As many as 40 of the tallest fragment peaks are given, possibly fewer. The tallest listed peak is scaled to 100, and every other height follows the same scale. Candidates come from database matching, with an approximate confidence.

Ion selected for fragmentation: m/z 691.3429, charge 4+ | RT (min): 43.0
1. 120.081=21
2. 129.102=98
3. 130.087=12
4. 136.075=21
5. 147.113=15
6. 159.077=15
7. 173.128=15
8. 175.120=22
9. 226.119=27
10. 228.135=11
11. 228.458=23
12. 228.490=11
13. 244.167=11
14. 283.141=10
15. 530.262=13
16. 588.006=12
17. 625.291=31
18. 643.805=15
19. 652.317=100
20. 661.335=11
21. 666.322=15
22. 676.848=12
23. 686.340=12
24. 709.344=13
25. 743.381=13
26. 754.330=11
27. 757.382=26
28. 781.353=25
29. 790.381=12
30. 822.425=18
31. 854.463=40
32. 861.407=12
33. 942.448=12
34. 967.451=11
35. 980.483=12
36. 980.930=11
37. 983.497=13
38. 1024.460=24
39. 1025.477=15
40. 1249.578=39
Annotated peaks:
| m/z | ion |
|---|---|
| 120.081 | imm(F) |
| 129.102 | y1-18 |
| 130.087 | y1-17 |
| 136.075 | imm(Y) |
| 147.113 | y1 |
| 226.119 | int PQ |
| 283.141 | int PQG |
| 625.291 | y11^2 |
| 643.805 | b13-17^2 |
| 652.317 | b13^2 |
| 661.335 | b7 |
| 666.322 | y5 |
| 757.382 | b15^2 |
| 781.353 | y6 |
| 861.407 | b9 |
| 942.448 | y17-18^2 |
| 967.451 | y8 |
| 1024.460 | y9 |
| 1249.578 | y11 |
Likeliest peptide: SGKGPSFAEAKENPLPQGSVDYNNQK
Conf.: fairly high, 90%
PTMs: none
Monoisotopic mass: 2761.3307 Da
Intensity explained: 63%
Bonds covered: 9 of 25
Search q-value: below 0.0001
Protein match: Tudor domain-containing protein 3 (TDRD3, Q9H7E2)
Residues: 414-439
Protein's organism: Homo sapiens
Neutral mass: 2761.342 Da

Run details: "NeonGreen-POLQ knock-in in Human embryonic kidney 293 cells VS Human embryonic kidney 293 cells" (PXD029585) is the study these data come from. The sample derives from Homo sapiens. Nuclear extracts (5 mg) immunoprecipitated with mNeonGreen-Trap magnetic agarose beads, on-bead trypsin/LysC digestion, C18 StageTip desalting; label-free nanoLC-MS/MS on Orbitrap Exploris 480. Sample details: strain: HEK-293T; material: nuclear extract; extract: mNeonGreen-Trap immunoprecipitation. Proteins were proteolysed with trypsin. Acquired on Orbitrap Exploris 480 with HCD.